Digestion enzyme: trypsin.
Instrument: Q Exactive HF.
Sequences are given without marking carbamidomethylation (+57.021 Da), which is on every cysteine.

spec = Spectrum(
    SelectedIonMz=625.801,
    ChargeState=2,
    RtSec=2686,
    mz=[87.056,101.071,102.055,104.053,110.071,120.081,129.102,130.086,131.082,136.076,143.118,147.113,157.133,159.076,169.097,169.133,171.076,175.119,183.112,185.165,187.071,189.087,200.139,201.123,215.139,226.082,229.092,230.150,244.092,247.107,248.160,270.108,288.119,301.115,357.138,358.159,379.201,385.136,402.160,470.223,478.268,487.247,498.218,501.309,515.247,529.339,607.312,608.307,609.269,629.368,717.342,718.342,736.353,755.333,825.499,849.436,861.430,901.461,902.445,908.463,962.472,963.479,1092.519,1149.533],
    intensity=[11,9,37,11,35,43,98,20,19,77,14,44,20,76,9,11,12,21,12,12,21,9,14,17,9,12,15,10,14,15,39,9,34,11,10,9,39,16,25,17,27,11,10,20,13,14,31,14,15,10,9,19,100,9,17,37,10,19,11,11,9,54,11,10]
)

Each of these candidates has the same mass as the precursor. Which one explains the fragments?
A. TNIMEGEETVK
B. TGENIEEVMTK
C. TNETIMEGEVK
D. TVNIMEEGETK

Answer B: TGENIEEVMTK.

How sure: 0.99
Identified fragments:
147.113,y1
248.160,y2
379.201,y3
478.268,y4
607.312,y5
736.353,y6
849.436,y7
963.479,y8
1092.519,y9
1149.533,y10
159.076,b2
288.119,b3
402.160,b4
515.247,b5
129.102,y1-H2O
130.086,y1-NH3
230.150,y2-H2O
718.342,y6-H2O
270.108,b3-H2O
385.136,b4-NH3
498.218,b5-NH3
131.082,a2
487.247,a5
187.071,int. GE
226.082,int. EN-H2O
244.092,int. EN
301.115,int. GEN
358.159,int. EEV
87.056,immonium N
102.055,immonium E
104.053,immonium M